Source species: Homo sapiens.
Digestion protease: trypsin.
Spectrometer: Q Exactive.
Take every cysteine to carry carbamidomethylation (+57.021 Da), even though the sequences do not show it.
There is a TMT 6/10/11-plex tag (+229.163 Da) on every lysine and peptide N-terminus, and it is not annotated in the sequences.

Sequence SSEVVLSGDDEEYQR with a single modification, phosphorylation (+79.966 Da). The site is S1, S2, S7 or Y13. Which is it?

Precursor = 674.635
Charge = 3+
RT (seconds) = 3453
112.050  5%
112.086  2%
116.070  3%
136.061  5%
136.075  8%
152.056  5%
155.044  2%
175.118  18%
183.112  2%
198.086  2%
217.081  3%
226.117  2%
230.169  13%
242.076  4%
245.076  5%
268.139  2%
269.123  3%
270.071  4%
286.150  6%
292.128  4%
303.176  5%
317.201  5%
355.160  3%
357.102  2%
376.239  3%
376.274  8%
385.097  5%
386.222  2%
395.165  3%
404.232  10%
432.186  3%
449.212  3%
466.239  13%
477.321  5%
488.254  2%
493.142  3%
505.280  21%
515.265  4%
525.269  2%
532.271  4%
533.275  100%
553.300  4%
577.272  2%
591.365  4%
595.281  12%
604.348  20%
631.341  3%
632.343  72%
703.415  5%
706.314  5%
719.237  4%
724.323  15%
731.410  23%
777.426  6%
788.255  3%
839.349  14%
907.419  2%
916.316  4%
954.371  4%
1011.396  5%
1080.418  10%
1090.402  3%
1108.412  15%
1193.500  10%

Compatible with b3 at 533.275, b4 at 632.343 and b5 at 731.410: S7. Not compatible: S2. Looking at b3 at 533.275, b4 at 632.343 and b5 at 731.410, the match is with S7, not with S1. Evidence: y3 at 466.239, y5 at 724.323 and y6 at 839.349. Fits S7. Does not fit Y13. SSEVVLS[Phospho]GDDEEYQR, with S7 as the site.

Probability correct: 0.99
Interpreted peaks:
533.275 b3
632.343 b4
731.410 b5
505.280 a3
604.348 a4
175.118 y1
724.323 y5
839.349 y6
466.239 y3
230.169 tag ion
595.281 y4
1193.500 y10-H3PO4
404.232 b2
1080.418 y9-H3PO4
136.075 imm. Y
286.150 y2-NH3
303.176 y2
703.415 a5
1011.396 y8
706.314 y5-H2O
245.076 internal DE
317.201 b1
292.128 internal YQ
515.265 b3-H2O
954.371 y7
449.212 y3-NH3
376.239 a2
217.081 internal SE
112.086 imm. R-NH3
577.272 y4-H2O
386.222 b2-H2O